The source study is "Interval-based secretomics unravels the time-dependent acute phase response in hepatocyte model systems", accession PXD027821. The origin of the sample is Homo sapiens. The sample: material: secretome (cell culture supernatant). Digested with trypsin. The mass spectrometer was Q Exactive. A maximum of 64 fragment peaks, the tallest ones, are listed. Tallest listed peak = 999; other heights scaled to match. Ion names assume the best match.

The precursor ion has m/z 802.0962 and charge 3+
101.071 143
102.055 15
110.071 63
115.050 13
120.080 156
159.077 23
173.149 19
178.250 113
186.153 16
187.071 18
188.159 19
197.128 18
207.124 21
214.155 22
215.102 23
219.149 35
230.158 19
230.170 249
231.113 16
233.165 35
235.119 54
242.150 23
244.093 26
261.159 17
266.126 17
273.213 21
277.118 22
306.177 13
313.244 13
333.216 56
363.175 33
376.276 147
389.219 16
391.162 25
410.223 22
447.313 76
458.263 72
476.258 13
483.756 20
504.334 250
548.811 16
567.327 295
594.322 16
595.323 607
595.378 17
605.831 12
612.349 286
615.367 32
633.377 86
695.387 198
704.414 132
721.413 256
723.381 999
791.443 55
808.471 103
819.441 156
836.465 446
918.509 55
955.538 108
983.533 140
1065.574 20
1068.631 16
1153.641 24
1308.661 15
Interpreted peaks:
b4	723.381
b3	595.323
b5	836.465
a3	567.327
y3	504.334
whole tag	230.170
a4	695.387
imm(F)	120.080
y6	819.441
y1	376.276
imm(Q)	101.071
b6	983.533
y5	704.414
a6	955.538
a5	808.471
y4	633.377
y2	447.313
b2	458.263
imm(H)	110.071
a1	333.216
y7	918.509
internal-PH	235.119
internal-LF-CO	233.165
internal-PHQ	363.175
y4-H2O	615.367
internal-GGE	244.093
internal-GGEF	391.162
b8	1153.641
internal-GE-CO	159.077
internal-QL	242.150
internal-VD	215.102
y6^2+	410.223
internal-EF	277.118
internal-QL-CO	214.155
internal-PH-CO	207.124
y8	1065.574
b6-NH3^2+	483.756
internal-GE	187.071
internal-LF	261.159
internal-HQ	266.126
b7^2+	548.811
internal-QLF	389.219
imm(E)	102.055
y11	1308.661
internal-PHQL	476.258
internal-GG	115.050
b9^2+	605.831
Top hit: (+229.16)-MPHQLFIGGEFVDAEGAK(+229.16)
Est. probability: 99%
Chemical formula: C104[13C]8H172N24[15N]2O30S | Bond coverage: 16 of 17 | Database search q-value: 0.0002 | Protein match: Cytosolic 10-formyltetrahydrofolate dehydrogenase (ALDH1L1, O75891) | Taxon: Homo sapiens | Precursor neutral mass: 2403.267 Da | Residues the ladder does not order: M1-P2